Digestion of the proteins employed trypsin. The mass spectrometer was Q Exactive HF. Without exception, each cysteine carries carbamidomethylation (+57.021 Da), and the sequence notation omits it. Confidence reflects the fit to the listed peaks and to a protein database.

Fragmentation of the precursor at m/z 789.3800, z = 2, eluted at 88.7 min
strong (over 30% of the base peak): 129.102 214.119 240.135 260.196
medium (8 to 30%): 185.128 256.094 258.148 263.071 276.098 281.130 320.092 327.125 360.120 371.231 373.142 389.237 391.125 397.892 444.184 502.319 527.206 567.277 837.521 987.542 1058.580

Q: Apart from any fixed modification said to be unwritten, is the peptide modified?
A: Yes, namely oxidation on M3.

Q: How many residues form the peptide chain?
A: Number of residues: 14.

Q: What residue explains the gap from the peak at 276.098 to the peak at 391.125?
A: Gap 115.027: aspartate (D), residue mass 115.027.

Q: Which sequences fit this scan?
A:
  AGM(ox)DEAWDAILEKL [firm]

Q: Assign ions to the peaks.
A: y2 at 260.196; b3 at 276.098; b4-CH4SO at 327.125; y3 at 389.237; b4 at 391.125; int. AWDA at 444.184; y4 at 502.319; b6-CH4SO at 527.206; y8 at 987.542; y9 at 1058.580